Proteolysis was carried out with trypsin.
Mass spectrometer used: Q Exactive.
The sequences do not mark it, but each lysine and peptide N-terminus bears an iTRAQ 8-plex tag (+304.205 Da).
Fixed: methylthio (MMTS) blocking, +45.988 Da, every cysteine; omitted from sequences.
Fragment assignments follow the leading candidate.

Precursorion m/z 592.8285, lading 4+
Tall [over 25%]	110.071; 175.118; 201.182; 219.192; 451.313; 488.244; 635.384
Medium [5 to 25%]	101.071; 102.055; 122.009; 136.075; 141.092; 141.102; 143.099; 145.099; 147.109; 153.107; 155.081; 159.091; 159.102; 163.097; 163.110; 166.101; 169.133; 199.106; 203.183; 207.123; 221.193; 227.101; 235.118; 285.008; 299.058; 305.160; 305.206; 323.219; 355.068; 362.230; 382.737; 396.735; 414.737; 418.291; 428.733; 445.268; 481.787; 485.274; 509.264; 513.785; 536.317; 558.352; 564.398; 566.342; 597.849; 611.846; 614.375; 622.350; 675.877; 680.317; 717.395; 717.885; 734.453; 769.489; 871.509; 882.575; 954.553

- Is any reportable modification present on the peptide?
  Yes, record oxidation on M2 and oxidation on M11.

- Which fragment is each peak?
  y1 +R (175.118), y4 +TIF (536.317), y5 +V (635.384), y6 +V (734.453), y7 +H (871.509), b1 +G (362.230), b2 +M[Oxidation] (509.264), b3 +L (622.350), b5^2+ +PH (428.733), b6^2+ +L (485.274), b7^2+ +G (513.785), b9^2+ +PV (611.846), b10^2+ +Q (675.877), y2-NH3 (305.160), b2-CH4SO (445.268), b3-CH4SO (558.352), Imm-Q (101.071), Imm-H (110.071)

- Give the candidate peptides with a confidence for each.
  GM[Oxidation]LPHLGPVQM[Oxidation]HVVTIFR (almost certain)

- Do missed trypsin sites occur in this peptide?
  No missed sites.

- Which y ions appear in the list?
  y1, y4, y5, y6 and y7.